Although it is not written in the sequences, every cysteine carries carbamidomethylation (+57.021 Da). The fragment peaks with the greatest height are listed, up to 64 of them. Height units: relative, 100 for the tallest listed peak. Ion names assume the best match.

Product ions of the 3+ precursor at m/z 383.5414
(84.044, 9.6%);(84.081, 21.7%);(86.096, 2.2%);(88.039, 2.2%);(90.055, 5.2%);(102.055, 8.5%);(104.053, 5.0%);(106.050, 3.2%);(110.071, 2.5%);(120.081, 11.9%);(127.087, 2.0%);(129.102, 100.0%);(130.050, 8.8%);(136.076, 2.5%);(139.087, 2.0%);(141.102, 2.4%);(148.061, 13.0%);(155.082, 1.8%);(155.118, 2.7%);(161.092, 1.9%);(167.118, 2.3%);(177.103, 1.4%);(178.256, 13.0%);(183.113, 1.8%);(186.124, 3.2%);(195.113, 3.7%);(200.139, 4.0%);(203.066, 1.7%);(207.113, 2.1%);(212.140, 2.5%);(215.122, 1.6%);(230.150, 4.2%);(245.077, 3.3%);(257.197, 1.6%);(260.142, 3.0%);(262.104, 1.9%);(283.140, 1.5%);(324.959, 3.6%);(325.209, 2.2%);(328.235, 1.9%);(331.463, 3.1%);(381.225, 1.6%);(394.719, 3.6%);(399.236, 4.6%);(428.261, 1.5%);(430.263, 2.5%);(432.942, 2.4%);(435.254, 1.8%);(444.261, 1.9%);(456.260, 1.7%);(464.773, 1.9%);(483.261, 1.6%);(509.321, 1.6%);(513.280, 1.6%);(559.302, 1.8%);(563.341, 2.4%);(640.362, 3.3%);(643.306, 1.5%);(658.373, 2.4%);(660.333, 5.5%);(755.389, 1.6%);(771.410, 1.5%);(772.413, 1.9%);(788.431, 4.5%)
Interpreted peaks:
| m/z | ion |
|---|---|
| 148.061 | y1 +E |
| 262.104 | y2 +N |
| 660.333 | y6 |
| 230.150 | b2 +TK |
| 444.261 | b8++ |
| 130.050 | y1-H2O |
| 245.077 | y2-NH3 |
| 643.306 | y6-NH3 |
| 212.140 | b2-H2O |
| 435.254 | b8-H2O++ |
| 84.044 | Imm-E-H2O |
| 84.081 | Imm-K-NH3 |
| 102.055 | Imm-E |
| 104.053 | Imm-M |
Hits:
1. TKMKGNKVNE, probability 0.99
PTMs: none; Elemental formula: C47H85N15O16S; Theoretical neutral mass: 1147.6019 Da; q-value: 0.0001; Protein: GTP-binding protein 4 (GTPBP4, Q9BZE4)

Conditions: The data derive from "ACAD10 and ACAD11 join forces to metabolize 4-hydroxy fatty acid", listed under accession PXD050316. The analysed material came from Homo sapiens. Experimental condition: material: cell lysate affinity pull-down; extract: anti-HA pull-down. The sample was digested using Glu-C. Note that the data were acquired on Orbitrap Fusion Lumos with HCD fragmentation.